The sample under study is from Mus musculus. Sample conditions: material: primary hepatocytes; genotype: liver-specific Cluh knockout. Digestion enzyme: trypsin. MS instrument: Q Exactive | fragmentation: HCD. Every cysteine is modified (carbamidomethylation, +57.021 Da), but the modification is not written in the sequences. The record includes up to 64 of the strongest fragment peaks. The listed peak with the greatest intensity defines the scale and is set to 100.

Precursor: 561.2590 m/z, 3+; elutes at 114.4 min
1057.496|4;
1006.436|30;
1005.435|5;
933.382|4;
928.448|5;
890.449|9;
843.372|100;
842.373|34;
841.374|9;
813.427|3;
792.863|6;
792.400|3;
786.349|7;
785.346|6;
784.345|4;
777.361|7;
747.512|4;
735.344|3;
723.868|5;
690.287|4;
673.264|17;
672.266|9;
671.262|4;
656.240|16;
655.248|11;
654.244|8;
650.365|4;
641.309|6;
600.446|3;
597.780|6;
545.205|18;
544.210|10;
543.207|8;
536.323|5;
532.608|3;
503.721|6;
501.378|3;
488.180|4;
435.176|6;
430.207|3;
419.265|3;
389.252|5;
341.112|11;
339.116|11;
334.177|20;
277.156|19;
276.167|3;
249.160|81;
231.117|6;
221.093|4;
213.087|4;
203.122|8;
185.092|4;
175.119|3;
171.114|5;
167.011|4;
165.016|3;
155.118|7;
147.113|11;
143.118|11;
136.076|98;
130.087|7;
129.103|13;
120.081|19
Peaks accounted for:
m/z 120.081: immonium F
m/z 136.076: immonium Y
m/z 175.119: y1
m/z 185.092: a2
m/z 213.087: b2
m/z 276.167: y2
m/z 389.252: y3
m/z 435.176: b7^2+
m/z 536.323: y4
m/z 597.780: y9^2+
m/z 650.365: y5
m/z 735.344: y11^2+
m/z 784.345: y12-NH3^2+
m/z 792.863: y12^2+
m/z 813.427: y6
m/z 928.448: y7
m/z 1057.496: y8
Peptide matches:
- PDFQHEDYNFLTR: 0.99
Mods: none | Monoisotopic mass: 1680.7532 Da | Precursor error: +1.1 ppm | Bond coverage: 11 of 12 | Measured neutral mass: 1680.755 Da | Peptide ends: one end was not made by the enzyme | Order not fixed by the main ion series: F3-Q4